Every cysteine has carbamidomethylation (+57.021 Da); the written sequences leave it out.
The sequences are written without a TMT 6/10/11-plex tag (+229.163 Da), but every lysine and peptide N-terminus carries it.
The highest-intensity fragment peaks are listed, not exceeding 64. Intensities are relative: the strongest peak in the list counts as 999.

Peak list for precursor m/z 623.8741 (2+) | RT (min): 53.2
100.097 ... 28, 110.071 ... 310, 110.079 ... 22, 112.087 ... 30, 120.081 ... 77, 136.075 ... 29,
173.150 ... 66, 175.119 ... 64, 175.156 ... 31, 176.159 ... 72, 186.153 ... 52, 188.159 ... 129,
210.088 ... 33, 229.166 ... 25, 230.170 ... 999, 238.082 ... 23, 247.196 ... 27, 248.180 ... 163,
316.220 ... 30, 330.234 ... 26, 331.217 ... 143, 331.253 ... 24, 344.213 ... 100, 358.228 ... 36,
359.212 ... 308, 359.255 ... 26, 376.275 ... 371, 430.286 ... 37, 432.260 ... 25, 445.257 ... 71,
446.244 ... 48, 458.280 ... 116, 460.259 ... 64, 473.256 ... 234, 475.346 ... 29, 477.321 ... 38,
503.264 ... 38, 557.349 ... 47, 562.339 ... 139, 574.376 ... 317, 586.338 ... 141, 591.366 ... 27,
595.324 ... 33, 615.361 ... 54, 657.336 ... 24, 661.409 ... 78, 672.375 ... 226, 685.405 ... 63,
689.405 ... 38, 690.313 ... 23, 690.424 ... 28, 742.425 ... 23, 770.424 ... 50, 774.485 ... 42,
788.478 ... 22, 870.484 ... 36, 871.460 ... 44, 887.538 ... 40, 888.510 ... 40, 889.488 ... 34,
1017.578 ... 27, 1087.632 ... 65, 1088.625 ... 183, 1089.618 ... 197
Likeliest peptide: NELVGEK
Assignment confidence: 99%
Other contenders: -
Molecular formula: C49[13C]8H97N11[15N]2O17 | Theoretical neutral mass: 1245.7334 Da | Intensity explained: 40% | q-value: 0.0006 | From protein: Complement C1r subcomponent (C1R, A0A3Q1MGP1) | Neutral mass: 1245.734 Da | Order not fixed by the main ion series: none
Peak identities:
* 376.275 = y1+
* 562.339 = y3+
* 661.409 = y4+
* 774.485 = y5+
* 344.213 = b1+
* 473.256 = b2+
* 586.338 = b3+
* 685.405 = b4+
* 742.425 = b5+
* 871.460 = b6+
* 359.255 = y1-NH3+
* 316.220 = a1+
* 445.257 = a2+
* 615.361 = p-NH3++
* 230.170 = cleaved tag

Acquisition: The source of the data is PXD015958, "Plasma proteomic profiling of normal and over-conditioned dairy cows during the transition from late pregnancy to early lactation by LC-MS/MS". The sample was prepared from Bos taurus. Conditions of this sample: strain: Holstein; material: blood plasma. Proteolysis was carried out with trypsin. Mass spectrometer: Q Exactive Plus.